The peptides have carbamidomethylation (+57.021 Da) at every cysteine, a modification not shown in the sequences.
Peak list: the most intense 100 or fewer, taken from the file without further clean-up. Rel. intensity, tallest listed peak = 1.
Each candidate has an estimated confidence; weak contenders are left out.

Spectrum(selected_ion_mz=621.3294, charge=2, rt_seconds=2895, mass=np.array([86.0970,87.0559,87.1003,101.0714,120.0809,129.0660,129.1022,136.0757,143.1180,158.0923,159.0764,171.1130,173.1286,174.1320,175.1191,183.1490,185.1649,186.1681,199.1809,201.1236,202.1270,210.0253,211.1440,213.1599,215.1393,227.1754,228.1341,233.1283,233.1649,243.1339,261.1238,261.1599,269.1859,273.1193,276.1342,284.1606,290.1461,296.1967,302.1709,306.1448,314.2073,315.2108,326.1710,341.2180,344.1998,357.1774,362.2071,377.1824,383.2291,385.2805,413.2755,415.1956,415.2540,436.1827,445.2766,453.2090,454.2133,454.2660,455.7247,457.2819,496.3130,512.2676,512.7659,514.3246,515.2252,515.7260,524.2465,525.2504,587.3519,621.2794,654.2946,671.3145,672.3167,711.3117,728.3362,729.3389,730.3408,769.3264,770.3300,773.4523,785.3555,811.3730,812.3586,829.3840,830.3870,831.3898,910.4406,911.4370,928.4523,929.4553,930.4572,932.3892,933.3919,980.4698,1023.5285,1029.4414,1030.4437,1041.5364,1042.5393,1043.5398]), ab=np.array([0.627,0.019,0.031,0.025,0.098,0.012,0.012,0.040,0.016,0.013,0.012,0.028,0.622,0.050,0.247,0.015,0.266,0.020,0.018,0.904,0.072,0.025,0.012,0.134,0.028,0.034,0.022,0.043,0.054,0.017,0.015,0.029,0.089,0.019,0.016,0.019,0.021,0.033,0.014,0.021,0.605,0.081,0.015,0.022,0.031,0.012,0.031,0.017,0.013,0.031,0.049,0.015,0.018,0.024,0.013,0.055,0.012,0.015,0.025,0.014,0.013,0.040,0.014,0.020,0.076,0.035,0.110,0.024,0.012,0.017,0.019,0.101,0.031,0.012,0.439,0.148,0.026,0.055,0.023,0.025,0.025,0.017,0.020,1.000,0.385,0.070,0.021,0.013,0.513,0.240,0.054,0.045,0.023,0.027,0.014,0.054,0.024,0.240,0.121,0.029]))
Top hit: SLLVTGFAYDR - near certain, 99%
PTMs: none
Monoisotopic mass: 1240.6452 Da
Precursor error: -0.8 ppm
Bond coverage: 9 of 10
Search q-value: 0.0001
Protein match: Inositol-1-monophosphatase (suhB, P74158)
Species: Synechocystis sp.
Neutral mass: 1240.644 Da
Fragment ions:
mz,ion
829.38,y(7)
201.12,b(2)
86.10,L/I immonium
173.13,a(2)
314.21,b(3)
928.45,y(8)
728.34,y(6)
830.39,y(7) 13C
185.16,internal LV-CO
175.12,y(1)
929.46,y(8) 13C
1041.54,y(9)
729.34,y(6) 13C
213.16,internal LV
1042.54,y(9) 13C
524.25,y(4)
671.31,y(5)
120.08,F immonium
315.21,b(3) 13C
202.13,b(2) 13C
831.39,y(7) 13C2
453.21,y(3)
930.46,y(8) 13C2
174.13,a(2) 13C
413.28,b(4)
136.08,Y immonium
512.27,y(9)-H2O²⁺
227.18,internal LL
296.20,b(3)-H2O
672.32,y(5) 13C
87.10,L/I immonium 13C
385.28,a(4)
1043.54,y(9) 13C2
730.34,y(6) 13C2
455.72,y(8)-H2O²⁺
436.18,y(3)-NH3
525.25,y(4) 13C
306.14,internal TGF
910.44,y(8)-H2O
290.15,y(2)
514.32,b(5)
186.17,internal LV-CO 13C
812.36,y(7)-NH3
273.12,y(2)-NH3
654.29,y(5)-NH3
199.18,internal LL-CO
377.18,internal TGFA
811.37,y(7)-H2O
276.13,internal GFA
415.20,y(7)²⁺
1023.53,y(9)-H2O
512.77,y(9)-H2O²⁺ 13C
158.09,y(1)-NH3
496.31,b(5)-H2O
911.44,y(8)-H2O 13C
454.21,y(3) 13C
159.08,internal TG
711.31,y(6)-NH3

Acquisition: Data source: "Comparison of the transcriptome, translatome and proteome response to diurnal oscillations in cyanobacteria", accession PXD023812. The biological source of the sample is Synechocystis sp. PCC 6803 substr. GT-I. The sample: strain: PCC 6803 substrain GT-I; material: cells; medium: BG-11; setting: turbidostat photobioreactor, artificial day-night light regime, 7% CO2. Proteolysis was carried out with trypsin. Note that the data were acquired on Q Exactive HF with HCD fragmentation.